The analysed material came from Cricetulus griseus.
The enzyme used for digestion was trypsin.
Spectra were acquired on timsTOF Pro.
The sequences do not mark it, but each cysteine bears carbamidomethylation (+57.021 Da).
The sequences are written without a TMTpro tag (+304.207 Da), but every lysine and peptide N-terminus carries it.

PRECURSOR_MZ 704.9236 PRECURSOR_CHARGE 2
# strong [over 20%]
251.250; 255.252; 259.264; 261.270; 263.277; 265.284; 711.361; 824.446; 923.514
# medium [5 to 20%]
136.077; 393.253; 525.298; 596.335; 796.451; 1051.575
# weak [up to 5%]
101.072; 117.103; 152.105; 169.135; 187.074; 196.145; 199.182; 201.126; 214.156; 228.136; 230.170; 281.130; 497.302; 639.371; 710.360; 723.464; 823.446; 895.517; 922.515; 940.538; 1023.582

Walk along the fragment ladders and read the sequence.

The neutral mass calculated from the precursor m/z 704.9236 and charge 2+ is 1407.833 Da.

b series | from N-terminus | start H+ (1.007):
b2 525.298: +524.291 = a gap consistent with G + Y, after taking off the terminal +304.21
b3 596.335: +71.037 = A
b4 711.361: +115.026 = D
b5 824.446: +113.085 = L/I
b6 923.514: +99.068 = V
b7 1051.575: +128.061 = Q
Remaining mass between the last b ion and MH+ - H2O: 339.25 = a gap that this step does not resolve

What the steps support is (524.291 Da)ADLVQ(339.25 Da); they leave the rest open. L stands for leucine or isoleucine, which have the same mass.

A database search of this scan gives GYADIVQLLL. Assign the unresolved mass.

- [TMTpro]-GY: calculated 524.292, observed 524.291
- LLL: calculated 339.252, observed 339.25
Peptide mass: 1407.830 Da (calculated).

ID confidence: 99%
Fragment ions: immonium Q (101.07) | immonium Y (136.08) | int(VQ) (228.14) | a2 (497.30) | b2 (525.30) | b3 (596.34) | b4 (711.36) | a5 (796.45) | b5 (824.45) | a6 (895.52) | b6 (923.51) | a7 (1023.58) | b7 (1051.58)